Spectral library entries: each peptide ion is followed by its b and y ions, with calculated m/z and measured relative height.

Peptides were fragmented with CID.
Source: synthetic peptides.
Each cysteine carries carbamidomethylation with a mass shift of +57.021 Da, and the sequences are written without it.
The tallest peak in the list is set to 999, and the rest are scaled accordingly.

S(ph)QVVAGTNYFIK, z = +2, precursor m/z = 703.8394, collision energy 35
(260.197,30) = y2
(296.064,100) = b2
(395.133,460) = b3
(407.265,70) = y3
(421.724,10) = y7++
(494.201,380) = b4
(556.311,60) = y10++
(565.238,120) = b5
(570.329,50) = y4
(620.340,10) = y11++
(622.260,20) = b6
(684.372,170) = y5
(723.307,10) = b7
(785.419,60) = y6
(837.350,20) = b8
(842.441,569) = y7
(913.478,999) = y8
(1012.546,500) = y9
(1111.615,80) = y10
(1147.482,30) = b10
(1260.566,60) = b11

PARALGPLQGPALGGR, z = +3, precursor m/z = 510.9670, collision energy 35
(169.097,20) = b2
(201.627,10) = y4++
(232.140,20) = y2
(283.674,20) = b6++
(285.672,230) = y6++
(289.162,220) = y3
(314.182,150) = y7++
(325.198,20) = b3
(332.200,180) = b7++
(378.212,110) = y8++
(388.742,240) = b8++
(396.235,80) = b4
(402.246,130) = y4
(452.772,859) = b9++
(473.283,120) = y5
(481.283,689) = b10++
(483.280,90) = y10++
(529.809,20) = b11++
(565.327,90) = b12++
(566.341,120) = b6
(568.333,20) = y12++
(570.336,539) = y6
(621.870,190) = b13++
(627.357,999) = y7
(650.380,30) = b14++
(663.394,20) = b7
(678.891,20) = b15++
(681.902,20) = y14++
(717.420,40) = y15++
(755.416,260) = y8
(776.478,230) = b8
(868.500,20) = y9
(904.536,120) = b9
(961.558,90) = b10

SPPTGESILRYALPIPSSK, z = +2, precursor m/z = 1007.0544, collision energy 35
(418.230,400) = y4
(440.214,10) = b5
(519.783,130) = b10++
(531.314,20) = y5
(569.257,20) = b6
(628.366,330) = y6
(656.289,20) = b7
(693.375,30) = b13++
(722.930,50) = y13++
(741.451,160) = y7
(769.373,20) = b8
(787.451,20) = y14++
(798.443,40) = b15++
(812.488,60) = y8
(815.962,40) = y15++
(846.970,30) = b16++
(866.486,30) = y16++
(882.457,30) = b9
(890.486,30) = b17++
(915.012,220) = y17++
(934.002,60) = b18++
(963.538,100) = y18++
(975.551,240) = y9
(1038.558,100) = b10
(1131.652,80) = y10
(1201.621,90) = b11
(1244.736,100) = y11
(1272.658,220) = b12
(1357.820,110) = y12
(1385.742,999) = b13
(1444.852,70) = y13
(1482.795,30) = b14
(1573.895,20) = y14
(1595.879,959) = b15
(1630.916,20) = y15
(1731.964,50) = y16
(1779.964,10) = b17
(1829.017,80) = y17

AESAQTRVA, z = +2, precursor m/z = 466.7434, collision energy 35
(189.123,240) = y2
(201.087,420) = b2
(287.669,60) = y5++
(288.119,80) = b3
(323.188,30) = y6++
(345.224,150) = y3
(359.156,200) = b4
(366.704,230) = y7++
(372.685,100) = b7++
(422.220,999) = b8++
(431.225,100) = y8++
(446.272,370) = y4
(487.215,140) = b5
(574.331,350) = y5
(588.262,190) = b6
(645.368,140) = y6
(732.400,829) = y7
(744.363,470) = b7
(843.432,30) = b8

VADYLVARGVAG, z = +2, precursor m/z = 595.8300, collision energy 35
(286.140,20) = b3
(303.166,40) = y4
(444.751,30) = b8++
(449.203,30) = b4
(459.267,110) = y5
(473.261,140) = b9++
(522.795,879) = b10++
(530.305,170) = y6
(558.314,999) = b11++
(562.287,120) = b5
(629.373,160) = y7
(661.356,120) = b6
(732.393,70) = b7
(742.457,70) = y8
(888.494,230) = b8
(905.520,30) = y9
(945.515,160) = b9
(1020.547,40) = y10
(1044.584,519) = b10